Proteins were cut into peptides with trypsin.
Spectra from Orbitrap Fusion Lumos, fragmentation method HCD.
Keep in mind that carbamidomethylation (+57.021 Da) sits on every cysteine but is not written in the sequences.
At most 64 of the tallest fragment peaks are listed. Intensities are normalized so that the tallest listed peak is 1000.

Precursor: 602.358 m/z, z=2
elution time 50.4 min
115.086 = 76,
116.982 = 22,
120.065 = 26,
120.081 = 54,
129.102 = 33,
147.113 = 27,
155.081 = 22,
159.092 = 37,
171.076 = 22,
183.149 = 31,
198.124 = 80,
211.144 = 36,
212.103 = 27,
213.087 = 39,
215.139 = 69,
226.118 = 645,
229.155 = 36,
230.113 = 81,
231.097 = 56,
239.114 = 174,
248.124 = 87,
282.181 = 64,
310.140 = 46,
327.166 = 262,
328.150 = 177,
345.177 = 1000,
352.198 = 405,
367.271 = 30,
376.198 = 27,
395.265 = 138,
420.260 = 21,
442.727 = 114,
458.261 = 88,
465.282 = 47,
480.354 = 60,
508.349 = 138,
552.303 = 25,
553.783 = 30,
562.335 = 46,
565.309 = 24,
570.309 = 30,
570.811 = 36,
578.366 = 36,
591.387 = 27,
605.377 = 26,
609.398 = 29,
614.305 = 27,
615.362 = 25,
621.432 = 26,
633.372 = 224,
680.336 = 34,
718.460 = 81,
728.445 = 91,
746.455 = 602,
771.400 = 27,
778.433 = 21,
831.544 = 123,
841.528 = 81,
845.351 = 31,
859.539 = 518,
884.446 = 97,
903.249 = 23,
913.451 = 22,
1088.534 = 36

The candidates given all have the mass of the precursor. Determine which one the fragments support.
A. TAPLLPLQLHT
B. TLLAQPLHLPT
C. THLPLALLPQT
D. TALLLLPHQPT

Select C (THLPLALLPQT). b and y ions matched in the spectrum: 1 for A, 2 for B, 10 for C and 3 for D.

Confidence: confident, 99%
What each peak is: 120.065: y1, 183.149: internal-LP-CO, 198.124: internal-PQ-CO, 211.144: internal-LP, 226.118: internal-PQ, 230.113: y2-H2O, 231.097: y2-NH3, 239.114: b2, 248.124: y2, 282.181: internal-PLA, 327.166: y3-H2O, 328.150: y3-NH3, 345.177: y3, 352.198: b3, 395.265: internal-LPLA, 458.261: y4, 508.349: internal-PLALL, 562.335: b5, 605.377: a6, 615.362: b6-H2O, 633.372: b6, 718.460: a7, 728.445: b7-H2O, 746.455: b7, 831.544: a8, 841.528: b8-H2O, 859.539: b8